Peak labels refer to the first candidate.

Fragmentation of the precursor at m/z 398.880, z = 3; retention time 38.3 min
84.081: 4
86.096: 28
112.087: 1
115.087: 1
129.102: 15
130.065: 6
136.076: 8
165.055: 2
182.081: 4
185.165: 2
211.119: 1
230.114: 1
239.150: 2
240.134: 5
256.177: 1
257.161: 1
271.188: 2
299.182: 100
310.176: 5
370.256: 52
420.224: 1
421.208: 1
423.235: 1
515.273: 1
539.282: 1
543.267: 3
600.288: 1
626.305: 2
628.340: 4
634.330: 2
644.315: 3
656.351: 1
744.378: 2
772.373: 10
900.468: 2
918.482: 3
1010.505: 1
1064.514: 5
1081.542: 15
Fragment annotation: 182.081 y1 +Y; 310.176 y2 +K; 539.282 y4 +TQ; 1010.505 y7 +REW; 1081.542 y8 +A; 656.351 b5; 420.224 y3-18; 421.208 y3-17; 1064.514 y8-17; 543.267 int(AREW); 84.081 imm. K-17; 86.096 imm. L/I; 112.087 imm. R-17; 136.076 imm. Y
Assignment: IAREWTQKY
Probability correct: 0.80
Other candidates: LAREWTQKY (0.20)

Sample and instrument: Organisms in this study: Homo sapiens and Human immunodeficiency virus 1. Protease treatment was omitted before the peptides were measured. The peptides were measured on Q Exactive HF.